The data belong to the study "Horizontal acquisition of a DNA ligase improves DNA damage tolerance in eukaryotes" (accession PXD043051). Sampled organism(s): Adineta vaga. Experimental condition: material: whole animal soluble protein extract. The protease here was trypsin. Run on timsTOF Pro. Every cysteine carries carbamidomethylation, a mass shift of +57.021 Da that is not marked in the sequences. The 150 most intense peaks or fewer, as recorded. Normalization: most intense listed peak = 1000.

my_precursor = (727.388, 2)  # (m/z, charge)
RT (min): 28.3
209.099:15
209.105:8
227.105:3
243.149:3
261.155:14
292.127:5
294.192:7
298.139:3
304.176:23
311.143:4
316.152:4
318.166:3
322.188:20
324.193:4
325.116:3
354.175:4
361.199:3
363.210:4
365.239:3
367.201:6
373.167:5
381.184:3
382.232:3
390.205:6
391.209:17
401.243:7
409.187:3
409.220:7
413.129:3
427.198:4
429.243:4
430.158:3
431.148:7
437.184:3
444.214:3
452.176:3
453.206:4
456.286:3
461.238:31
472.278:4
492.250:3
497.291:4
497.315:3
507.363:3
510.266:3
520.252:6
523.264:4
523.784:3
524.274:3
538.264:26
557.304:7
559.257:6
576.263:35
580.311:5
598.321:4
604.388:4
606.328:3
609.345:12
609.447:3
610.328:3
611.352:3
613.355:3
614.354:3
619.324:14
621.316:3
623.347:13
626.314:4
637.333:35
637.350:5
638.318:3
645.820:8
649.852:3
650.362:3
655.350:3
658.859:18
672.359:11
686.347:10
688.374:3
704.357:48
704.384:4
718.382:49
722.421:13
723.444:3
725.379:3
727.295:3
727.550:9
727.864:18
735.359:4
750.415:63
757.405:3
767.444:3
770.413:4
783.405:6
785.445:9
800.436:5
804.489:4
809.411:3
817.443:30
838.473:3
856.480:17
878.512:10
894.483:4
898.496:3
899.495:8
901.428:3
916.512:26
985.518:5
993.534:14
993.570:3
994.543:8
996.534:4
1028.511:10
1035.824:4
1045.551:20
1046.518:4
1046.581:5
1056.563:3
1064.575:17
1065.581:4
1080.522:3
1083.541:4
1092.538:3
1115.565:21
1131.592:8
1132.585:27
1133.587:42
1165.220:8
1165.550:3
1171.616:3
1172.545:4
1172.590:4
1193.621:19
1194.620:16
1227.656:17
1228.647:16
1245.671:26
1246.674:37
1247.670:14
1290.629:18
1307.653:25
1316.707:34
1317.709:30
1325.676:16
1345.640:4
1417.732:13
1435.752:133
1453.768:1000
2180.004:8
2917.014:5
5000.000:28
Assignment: HAISEVIKDAENK - very strong
Modified residues: none
Monoisotopic mass: 1452.7573 Da
Share of listed intensity explained: 73%
Bonds covered: 12 of 12
From protein: J domain-containing protein (EDS130_LOCUS13903, A0A816BN59)
Position in protein: 155-167
Residues whose order the peaks leave open: none
Peak identities: {"209.105": "b2", "261.155": "y2", "294.192": "a3", "298.139": "int SEV-H2O", "304.176": "b3-H2O", "316.152": "int SEV", "322.188": "b3", "391.209": "b4-H2O", "409.220": "b4", "430.158": "int DAEN", "444.214": "y4-NH3", "456.286": "int VIKD", "461.238": "y4", "510.266": "a5", "520.252": "b5-H2O", "523.784": "b10-H2O(2+)", "524.274": "b10-NH3(2+)", "538.264": "b5", "576.263": "y5", "619.324": "b6-H2O", "637.333": "b6", "645.820": "b12-NH3(2+)", "649.852": "y12-H2O(2+)", "658.859": "y12(2+)", "686.347": "y6-H2O", "704.357": "y6", "718.382": "p-H2O(2+)", "722.421": "a7", "750.415": "b7", "817.443": "y7", "878.512": "b8", "898.496": "y8-H2O", "916.512": "y8", "993.534": "b9", "994.543": "b9 M+1", "1045.551": "y9", "1064.575": "b10", "1065.581": "b10 M+1", "1115.565": "y10-NH3", "1132.585": "y10", "1193.621": "b11", "1194.620": "b11 M+1", "1227.656": "y11-H2O", "1245.671": "y11", "1246.674": "y11 M+1", "1247.670": "y11 M+2", "1290.629": "b12-NH3", "1307.653": "b12", "1316.707": "y12", "1317.709": "y12 M+1", "1453.768": "p"}